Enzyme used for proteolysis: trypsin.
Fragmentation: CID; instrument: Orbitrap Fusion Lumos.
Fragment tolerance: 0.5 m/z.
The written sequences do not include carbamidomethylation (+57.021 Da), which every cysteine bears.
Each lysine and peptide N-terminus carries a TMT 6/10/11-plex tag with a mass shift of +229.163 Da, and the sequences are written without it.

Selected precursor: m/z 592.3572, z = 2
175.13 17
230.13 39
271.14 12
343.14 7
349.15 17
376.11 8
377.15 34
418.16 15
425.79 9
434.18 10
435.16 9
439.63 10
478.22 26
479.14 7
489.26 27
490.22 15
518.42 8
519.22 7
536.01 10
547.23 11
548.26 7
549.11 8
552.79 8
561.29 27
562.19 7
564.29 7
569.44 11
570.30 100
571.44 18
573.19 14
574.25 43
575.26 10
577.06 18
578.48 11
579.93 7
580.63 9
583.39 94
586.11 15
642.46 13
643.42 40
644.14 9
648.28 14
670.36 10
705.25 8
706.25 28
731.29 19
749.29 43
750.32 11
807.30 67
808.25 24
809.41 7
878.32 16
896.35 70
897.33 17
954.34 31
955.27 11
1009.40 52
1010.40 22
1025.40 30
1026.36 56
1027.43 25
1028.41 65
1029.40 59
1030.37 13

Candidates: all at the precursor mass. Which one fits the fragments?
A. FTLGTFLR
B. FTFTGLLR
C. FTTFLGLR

A, that is, FTLGTFLR. Matched b and y ions per candidate: 11 for A, 8 for B and 8 for C.

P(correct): 95%
Assigned peaks:
* 583.39 = p-H2O++
* 896.35 = b6
* 807.30 = y7
* 1009.40 = b7
* 749.29 = b5
* 377.15 = b1
* 706.25 = y6
* 478.22 = b2
* 808.25 = y7 13C
* 1010.40 = b7 13C
* 731.29 = b5-H2O
* 175.13 = y1
* 897.33 = b6 13C
* 349.15 = a1
* 878.32 = b6-H2O
* 648.28 = b4
* 573.19 = b3-H2O
* 750.32 = b5 13C
* 435.16 = y3
* 479.14 = b2 13C